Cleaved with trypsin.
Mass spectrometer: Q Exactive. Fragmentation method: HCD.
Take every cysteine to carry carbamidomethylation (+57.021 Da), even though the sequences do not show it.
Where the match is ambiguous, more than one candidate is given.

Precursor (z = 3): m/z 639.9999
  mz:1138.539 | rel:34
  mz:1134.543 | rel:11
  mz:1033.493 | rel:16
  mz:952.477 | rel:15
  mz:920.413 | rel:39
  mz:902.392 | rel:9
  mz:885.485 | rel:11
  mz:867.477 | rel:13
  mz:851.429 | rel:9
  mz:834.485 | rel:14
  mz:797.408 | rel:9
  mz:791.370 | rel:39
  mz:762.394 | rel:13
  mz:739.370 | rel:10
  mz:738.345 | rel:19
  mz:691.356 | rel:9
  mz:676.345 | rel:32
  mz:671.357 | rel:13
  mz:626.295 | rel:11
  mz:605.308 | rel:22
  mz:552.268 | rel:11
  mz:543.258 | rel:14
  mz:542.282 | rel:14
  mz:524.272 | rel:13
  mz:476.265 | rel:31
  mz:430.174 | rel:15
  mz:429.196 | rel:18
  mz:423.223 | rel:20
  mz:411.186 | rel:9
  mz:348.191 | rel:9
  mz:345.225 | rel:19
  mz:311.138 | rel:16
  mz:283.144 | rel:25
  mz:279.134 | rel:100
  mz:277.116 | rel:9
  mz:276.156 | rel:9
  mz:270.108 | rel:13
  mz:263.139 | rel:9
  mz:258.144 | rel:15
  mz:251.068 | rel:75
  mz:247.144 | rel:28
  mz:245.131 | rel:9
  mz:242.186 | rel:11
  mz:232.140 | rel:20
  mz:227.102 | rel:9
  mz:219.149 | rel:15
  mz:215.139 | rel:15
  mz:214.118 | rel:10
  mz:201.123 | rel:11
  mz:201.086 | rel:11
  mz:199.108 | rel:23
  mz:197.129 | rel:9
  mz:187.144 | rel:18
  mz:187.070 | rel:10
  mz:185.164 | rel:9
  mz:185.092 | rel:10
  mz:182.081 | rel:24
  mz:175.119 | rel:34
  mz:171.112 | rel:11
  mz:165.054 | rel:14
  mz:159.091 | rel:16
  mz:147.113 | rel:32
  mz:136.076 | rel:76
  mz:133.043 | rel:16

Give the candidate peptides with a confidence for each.
KIPTACITIEDAEMLGR
Match confidence: secure

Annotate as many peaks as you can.
133.043 (imm(C(cam))), 175.119 (y1), 232.140 (y2), 242.186 (b2), 345.225 (y3), 429.196 (internal-IEDA), 430.174 (internal-PTAC), 476.265 (y4), 543.258 (internal-PTACI), 605.308 (y5), 671.357 (b6), 676.345 (y6), 791.370 (y7), 867.477 (b8-H2O), 885.485 (b8), 920.413 (y8), 1033.493 (y9), 1134.543 (y10)

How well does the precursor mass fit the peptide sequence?
Error in ppm: +4.1 (calculated m/z 639.9973).

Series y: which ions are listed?
y1, y2, y3, y4, y5, y6, y7, y8, y9 and y10.

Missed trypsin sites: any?
1 skipped, after K1.

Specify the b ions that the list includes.
b2, b6 and b8.